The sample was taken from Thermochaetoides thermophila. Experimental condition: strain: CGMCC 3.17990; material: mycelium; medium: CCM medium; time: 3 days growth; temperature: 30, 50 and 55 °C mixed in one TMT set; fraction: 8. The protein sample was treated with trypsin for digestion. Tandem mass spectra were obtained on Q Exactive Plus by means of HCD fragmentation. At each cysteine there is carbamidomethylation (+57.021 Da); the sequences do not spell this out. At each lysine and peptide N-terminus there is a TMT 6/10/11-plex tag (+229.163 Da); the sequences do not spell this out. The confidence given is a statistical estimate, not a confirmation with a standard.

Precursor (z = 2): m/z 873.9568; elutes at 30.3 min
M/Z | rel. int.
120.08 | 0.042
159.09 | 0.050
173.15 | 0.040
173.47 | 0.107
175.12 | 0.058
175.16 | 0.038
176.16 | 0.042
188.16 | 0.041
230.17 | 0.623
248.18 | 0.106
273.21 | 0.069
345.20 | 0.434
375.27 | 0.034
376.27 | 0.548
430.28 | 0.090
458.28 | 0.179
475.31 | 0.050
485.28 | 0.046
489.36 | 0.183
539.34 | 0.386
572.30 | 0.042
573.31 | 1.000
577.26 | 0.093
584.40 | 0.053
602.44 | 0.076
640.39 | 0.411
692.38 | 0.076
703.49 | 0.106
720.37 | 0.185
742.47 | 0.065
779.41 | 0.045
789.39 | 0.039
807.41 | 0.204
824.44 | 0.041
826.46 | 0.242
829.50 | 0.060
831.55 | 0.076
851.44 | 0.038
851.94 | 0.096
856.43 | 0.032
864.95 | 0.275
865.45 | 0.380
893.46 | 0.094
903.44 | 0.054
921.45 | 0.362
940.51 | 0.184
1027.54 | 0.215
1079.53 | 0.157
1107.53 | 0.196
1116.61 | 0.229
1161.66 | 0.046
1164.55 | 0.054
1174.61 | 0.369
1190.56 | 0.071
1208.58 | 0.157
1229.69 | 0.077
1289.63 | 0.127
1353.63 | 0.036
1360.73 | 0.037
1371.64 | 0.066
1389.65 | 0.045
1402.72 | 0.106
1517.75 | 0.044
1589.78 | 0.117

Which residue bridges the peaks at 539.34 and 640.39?
Observed 101.05, residue mass 101.05, matched to threonine (T).

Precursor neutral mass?
Neutral mass: 1745.899 Da; formula: (m/z − 1.00728) × 2.

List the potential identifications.
1) DLDFSNWTYK (99%)

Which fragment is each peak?
* 573.31 = b_3
* 230.17 = cleaved tag
* 376.27 = y_1
* 345.20 = b_1
* 640.39 = y_3
* 539.34 = y_2
* 865.45 = precursor-17^2
* 1174.61 = y_7
* 921.45 = b_6
* 864.95 = precursor-18^2
* 826.46 = y_4
* 1027.54 = y_6
* 807.41 = b_5
* 1107.53 = b_7
* 720.37 = b_4
* 940.51 = y_5
* 458.28 = b_2
* 1079.53 = a_7
* 1208.58 = b_8
* 1289.63 = y_8
* 1402.72 = y_9
* 893.46 = a_6
* 430.28 = a_2
* 692.38 = a_4
* 1190.56 = b_8-18
* 1371.64 = b_9
* 903.44 = b_6-18
* 159.09 = W immonium
* 779.41 = a_5
* 120.08 = F immonium
* 789.39 = b_5-18
* 1353.63 = b_9-18

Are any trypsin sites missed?
None were missed.